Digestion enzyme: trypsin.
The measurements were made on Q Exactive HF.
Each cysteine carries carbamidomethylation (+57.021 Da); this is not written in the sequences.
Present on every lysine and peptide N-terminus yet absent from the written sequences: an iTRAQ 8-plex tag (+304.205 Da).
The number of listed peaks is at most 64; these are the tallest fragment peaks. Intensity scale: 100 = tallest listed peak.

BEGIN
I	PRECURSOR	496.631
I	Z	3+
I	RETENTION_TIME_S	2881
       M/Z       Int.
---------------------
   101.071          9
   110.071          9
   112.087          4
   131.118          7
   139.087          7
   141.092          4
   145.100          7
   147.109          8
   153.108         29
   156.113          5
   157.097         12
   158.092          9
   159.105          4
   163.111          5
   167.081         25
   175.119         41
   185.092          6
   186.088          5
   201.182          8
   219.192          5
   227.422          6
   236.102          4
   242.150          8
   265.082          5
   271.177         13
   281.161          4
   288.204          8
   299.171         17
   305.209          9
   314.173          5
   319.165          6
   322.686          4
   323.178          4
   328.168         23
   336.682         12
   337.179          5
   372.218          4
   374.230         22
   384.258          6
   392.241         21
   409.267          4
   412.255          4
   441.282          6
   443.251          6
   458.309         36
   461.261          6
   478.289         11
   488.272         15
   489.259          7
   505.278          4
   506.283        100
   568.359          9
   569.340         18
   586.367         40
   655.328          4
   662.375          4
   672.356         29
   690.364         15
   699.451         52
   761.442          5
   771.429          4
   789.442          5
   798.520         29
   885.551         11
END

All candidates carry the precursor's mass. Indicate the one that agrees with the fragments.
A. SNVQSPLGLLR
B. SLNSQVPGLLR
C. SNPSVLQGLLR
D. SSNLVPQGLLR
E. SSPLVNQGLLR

(C)
Matched b and y fragment ions: 5 for A, 4 for B, 10 for C, 5 for D and 5 for E.

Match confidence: 99%
Fragment assignments: 175.119: y1+ | 288.204: y2+ | 458.309: y4+ | 586.367: y5+ | 699.451: y6+ | 798.520: y7+ | 885.551: y8+ | 392.241: b1+ | 506.283: b2+ | 789.442: b5+ | 158.092: y1-NH3+ | 271.177: y2-NH3+ | 384.258: y3-NH3+ | 441.282: y4-NH3+ | 569.340: y5-NH3+ | 488.272: b2-H2O+ | 489.259: b2-NH3+ | 672.356: b4-H2O+ | 771.429: b5-H2O+ | 478.289: a2+ | 761.442: a5+ | 157.097: PS-CO internal | 167.081: PS-H2O internal | 185.092: PS internal | 186.088: QG internal | 242.150: LQ internal | 299.171: LQG internal | 412.255: LQGL internal | 101.071: Q immonium | 112.087: R-NH3 immonium